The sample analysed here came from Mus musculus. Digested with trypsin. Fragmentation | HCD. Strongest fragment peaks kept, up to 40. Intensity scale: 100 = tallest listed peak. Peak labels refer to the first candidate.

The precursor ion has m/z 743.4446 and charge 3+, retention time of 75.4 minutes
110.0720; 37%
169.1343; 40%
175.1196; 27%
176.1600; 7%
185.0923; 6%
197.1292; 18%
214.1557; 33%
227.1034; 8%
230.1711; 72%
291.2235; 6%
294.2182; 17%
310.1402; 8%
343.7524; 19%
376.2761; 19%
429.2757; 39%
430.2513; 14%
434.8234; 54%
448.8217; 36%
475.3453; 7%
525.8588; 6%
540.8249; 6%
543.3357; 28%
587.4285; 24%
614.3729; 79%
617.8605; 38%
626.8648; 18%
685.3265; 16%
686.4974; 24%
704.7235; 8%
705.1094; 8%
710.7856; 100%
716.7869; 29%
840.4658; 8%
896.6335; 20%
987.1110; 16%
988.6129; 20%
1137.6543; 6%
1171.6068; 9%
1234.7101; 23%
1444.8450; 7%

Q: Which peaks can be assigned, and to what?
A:
- 169.1343: int. VP-CO
- 175.1196: y1
- 197.1292: int. VP
- 227.1034: int. PE
- 230.1711: intact tag
- 294.2182: b1^2
- 343.7524: b2^2
- 429.2757: y5^2
- 448.8217: b4^2
- 525.8588: b6^2
- 540.8249: y8-H3PO4^2
- 587.4285: b1
- 617.8605: y10-H3PO4^2
- 686.4974: b2
- 710.7856: p-H3PO4^3
- 840.4658: b12-NH3^2
- 896.6335: b4
- 1137.6543: y9-H3PO4
- 1234.7101: y10-H3PO4
- 1444.8450: y12-H3PO4

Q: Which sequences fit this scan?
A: (tmt)-K(tmt)VPLPGPGS(ph)PEVK(tmt)R
Reliability: very high, 99%

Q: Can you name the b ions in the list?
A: b1, b2, b4 and b6.

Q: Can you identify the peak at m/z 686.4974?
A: m/z 686.4974 is assigned as b2, that is, the first 2 residues (KV), charge 1+.